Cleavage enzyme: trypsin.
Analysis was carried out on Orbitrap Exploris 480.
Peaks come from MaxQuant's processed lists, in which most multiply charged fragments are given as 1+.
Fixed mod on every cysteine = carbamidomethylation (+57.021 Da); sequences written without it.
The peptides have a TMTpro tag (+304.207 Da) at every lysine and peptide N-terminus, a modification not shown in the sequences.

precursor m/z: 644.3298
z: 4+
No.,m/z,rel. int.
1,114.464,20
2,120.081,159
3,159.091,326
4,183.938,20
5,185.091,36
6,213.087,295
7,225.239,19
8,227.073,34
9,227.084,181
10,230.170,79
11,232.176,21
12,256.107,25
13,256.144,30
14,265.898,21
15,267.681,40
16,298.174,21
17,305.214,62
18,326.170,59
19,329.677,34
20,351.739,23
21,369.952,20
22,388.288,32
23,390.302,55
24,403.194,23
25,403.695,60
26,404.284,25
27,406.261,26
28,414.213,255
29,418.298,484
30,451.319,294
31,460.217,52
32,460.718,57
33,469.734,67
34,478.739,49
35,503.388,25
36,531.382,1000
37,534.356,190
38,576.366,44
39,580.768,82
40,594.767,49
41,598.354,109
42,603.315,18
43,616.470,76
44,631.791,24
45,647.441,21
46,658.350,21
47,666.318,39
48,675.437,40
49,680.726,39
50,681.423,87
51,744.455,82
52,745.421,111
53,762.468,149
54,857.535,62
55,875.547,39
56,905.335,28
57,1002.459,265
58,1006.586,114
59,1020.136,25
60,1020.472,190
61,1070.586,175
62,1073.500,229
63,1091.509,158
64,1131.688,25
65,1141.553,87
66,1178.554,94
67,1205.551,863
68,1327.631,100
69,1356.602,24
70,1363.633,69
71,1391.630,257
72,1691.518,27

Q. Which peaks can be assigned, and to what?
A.
451.32 y1 +K
598.35 y2 +M[+15.9949]
745.42 y3 +F
1070.59 y6 +PDL
406.26 b1 +T
658.35 b3 +HD
329.68 b3²⁺
403.19 b4²⁺ +M[+15.9949]
460.22 b5²⁺ +N
1020.47 b6 +T
1091.51 b7 +A
1205.55 b8 +N
1391.63 b9 +W
534.36 y2-CH4SO
681.42 y3-CH4SO
1006.59 y6-CH4SO
1002.46 b6-H2O
1073.50 b7-H2O
1141.55 b8-CH4SO
594.77 b8-NH3²⁺
1327.63 b9-CH4SO
1363.63 a9
185.09 internal PD-CO
213.09 internal PD
326.17 internal IPD
414.21 internal NWI
120.08 imm(F)
159.09 imm(W)
305.21 whole tag
460.72 b5²⁺ iso1

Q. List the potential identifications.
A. THDM[+15.9949]NTANWIPDLFM[+15.9949]K
Confidence in the match: 99%

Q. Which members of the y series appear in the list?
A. y1, y2, y3 and y6.

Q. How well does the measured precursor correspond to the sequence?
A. The computed m/z is 644.3299; the error is therefore -0.1 ppm.

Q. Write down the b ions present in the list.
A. b1, b3, b4, b5, b6, b7, b8 and b9.